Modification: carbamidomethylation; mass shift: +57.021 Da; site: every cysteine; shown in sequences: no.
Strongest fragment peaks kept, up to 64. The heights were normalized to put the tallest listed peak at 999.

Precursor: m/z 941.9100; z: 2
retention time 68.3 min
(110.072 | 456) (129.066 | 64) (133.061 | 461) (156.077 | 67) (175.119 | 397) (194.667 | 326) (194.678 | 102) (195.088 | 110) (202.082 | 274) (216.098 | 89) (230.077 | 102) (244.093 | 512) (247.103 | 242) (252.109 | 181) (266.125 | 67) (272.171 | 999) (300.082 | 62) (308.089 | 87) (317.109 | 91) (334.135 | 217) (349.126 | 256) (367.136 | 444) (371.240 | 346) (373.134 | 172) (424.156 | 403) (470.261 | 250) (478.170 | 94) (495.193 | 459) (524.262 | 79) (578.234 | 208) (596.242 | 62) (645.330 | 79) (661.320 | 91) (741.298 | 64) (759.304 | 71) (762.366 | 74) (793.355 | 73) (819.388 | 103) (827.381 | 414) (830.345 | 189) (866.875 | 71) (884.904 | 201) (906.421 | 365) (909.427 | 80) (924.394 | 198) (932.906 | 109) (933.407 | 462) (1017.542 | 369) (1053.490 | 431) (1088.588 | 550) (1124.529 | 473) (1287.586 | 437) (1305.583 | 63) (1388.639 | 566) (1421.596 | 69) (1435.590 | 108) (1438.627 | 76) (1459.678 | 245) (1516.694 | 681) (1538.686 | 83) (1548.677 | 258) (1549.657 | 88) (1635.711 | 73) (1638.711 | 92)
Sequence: DNHGATYAFSGTHYWR
Reliability: 0.90
Alternative assignments: nothing close
Elemental formula: C85H111N25O25; Calculated monoisotopic mass: 1881.8183 Da; Taxon: Homo sapiens; Residues whose order the peaks leave open: D1-N2, Y14-W15
Ion assignments:
110.072 → immonium H
129.066 → internal GA
175.119 → y1
195.088 → internal HG
202.082 → a2
230.077 → b2
252.109 → internal NH
266.125 → internal HGA
349.126 → b3-H2O
367.136 → b3
424.156 → b4
478.170 → b5-NH3
495.193 → b5
524.262 → y3
578.234 → b6-H2O
596.242 → b6
661.320 → y4
741.298 → b7-H2O
759.304 → b7
762.366 → y5
819.388 → y6
827.381 → y14++
830.345 → b8
906.421 → y7
932.906 → precursor-H2O++
933.407 → precursor-NH3++
1053.490 → y8
1124.529 → y9
1287.586 → y10
1388.639 → y11
1459.678 → y12
1516.694 → y13

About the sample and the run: Sample origin: Homo sapiens. The sample: extract: depleted plasma, basic reversed-phase peptide fraction; fraction: 2. Fragmentation technique: HCD.